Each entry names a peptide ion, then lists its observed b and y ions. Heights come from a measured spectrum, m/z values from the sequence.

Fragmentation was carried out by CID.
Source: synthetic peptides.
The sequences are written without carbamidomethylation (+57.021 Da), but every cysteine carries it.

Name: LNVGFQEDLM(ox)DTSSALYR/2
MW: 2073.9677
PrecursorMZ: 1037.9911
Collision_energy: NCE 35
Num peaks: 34
338.182 26 y2
384.224 7 b4
451.266 39 y3
522.303 17 y4
531.293 9 b5
586.784 2 y10^2+
609.336 40 y5
659.351 17 b6
696.367 55 y6
772.849 5 y13^2+
788.394 9 b7
797.415 67 y7
846.383 12 y14^2+
874.893 14 y15^2+
903.421 19 b8
912.442 67 y8
924.428 100 y16^2+
981.449 5 y17^2+
1016.505 11 b9
1059.478 61 y9
1163.540 11 b10
1172.562 49 y10
1278.567 28 b11
1287.589 70 y11
1379.615 11 b12
1416.631 80 y12
1466.647 8 b13
1544.690 34 y13
1553.679 8 b14
1624.716 15 b15
1691.758 15 y14
1737.800 24 b16
1748.780 25 y15
1900.863 22 b17

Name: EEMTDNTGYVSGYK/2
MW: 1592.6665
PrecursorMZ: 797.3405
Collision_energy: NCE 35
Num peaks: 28
259.092 6 b2
310.176 4 y2
367.198 23 y3
390.133 7 b3
437.719 2 y8^2+
454.230 86 y4
491.181 4 b4
552.254 2 y10^2+
553.298 58 y5
602.778 12 y11^2+
606.208 9 b5
668.298 62 y12^2+
716.361 25 y6
720.250 5 b6
732.819 2 y13^2+
773.383 100 y7
821.298 8 b7
874.430 54 y8
878.320 2 b8
988.473 63 y9
1041.383 7 b9
1103.500 65 y10
1140.451 19 b10
1204.548 58 y11
1227.483 10 b11
1284.505 2 b12
1335.589 25 y12
1447.568 10 b13

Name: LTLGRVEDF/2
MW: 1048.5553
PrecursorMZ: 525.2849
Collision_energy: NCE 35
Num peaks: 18
166.086 10 y1
215.139 28 b2
281.113 25 y2
361.677 1 y6^2+
385.245 2 b4
410.156 5 y3
418.219 50 y7^2+
442.745 28 b8^2+
468.743 9 y8^2+
509.224 4 y4
541.346 7 b5
640.414 10 b6
665.325 5 y5
722.347 39 y6
769.457 41 b7
835.431 100 y7
884.484 23 b8
936.479 7 y8

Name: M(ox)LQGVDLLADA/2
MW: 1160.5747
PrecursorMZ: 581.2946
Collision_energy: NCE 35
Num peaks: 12
205.082 20 y2
276.119 10 y3
389.203 18 y4
446.207 2 b4
502.287 3 y5
545.275 100 b5
617.314 91 y6
660.302 2 b6
773.404 31 y8
886.470 33 b8
957.507 76 b9
1072.534 4 b10

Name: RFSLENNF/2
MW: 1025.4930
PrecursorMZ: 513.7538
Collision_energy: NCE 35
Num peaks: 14
166.086 31 y1
280.129 10 y2
304.177 8 b2
317.171 3 b5^2+
391.209 8 b3
394.172 15 y3
431.214 77 b7^2+
504.293 100 b4
523.215 5 y4
633.336 38 b5
636.299 5 y5
723.331 3 y6
747.378 23 b6
861.421 59 b7